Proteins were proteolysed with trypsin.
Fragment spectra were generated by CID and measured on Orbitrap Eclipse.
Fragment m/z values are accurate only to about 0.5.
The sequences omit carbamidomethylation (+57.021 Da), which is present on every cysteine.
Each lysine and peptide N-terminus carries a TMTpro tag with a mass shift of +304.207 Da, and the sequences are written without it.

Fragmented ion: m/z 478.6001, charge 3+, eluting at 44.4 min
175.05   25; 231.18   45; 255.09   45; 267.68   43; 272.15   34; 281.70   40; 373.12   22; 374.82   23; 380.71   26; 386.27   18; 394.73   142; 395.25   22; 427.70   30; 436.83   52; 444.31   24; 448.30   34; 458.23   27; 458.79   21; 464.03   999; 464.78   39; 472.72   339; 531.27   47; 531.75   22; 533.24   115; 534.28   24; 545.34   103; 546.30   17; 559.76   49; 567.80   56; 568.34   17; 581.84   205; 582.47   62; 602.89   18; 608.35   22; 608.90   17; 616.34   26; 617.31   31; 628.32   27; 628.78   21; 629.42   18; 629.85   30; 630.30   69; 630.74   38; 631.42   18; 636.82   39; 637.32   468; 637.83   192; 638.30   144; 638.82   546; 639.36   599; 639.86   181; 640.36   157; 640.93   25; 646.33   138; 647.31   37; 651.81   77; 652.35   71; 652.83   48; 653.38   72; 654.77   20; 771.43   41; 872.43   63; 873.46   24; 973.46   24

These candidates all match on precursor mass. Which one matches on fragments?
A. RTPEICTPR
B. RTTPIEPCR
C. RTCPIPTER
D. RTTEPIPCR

Best fit: A
Matching the b and y ions to the spectrum gives 14 for A, 11 for B, 7 for C and 10 for D.

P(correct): 99%
What each peak is:
175.05 y1
272.15 y2
373.12 y3
533.24 y4
646.33 y5
872.43 y7
436.83 y7 2+
973.46 y8
394.73 b4 2+
531.27 b6 2+
581.84 b7 2+
630.30 b8 2+
545.34 b2-NH3
472.72 parent-H2O 3+
546.30 b2-NH3 13C
647.31 y5 13C
873.46 y7 13C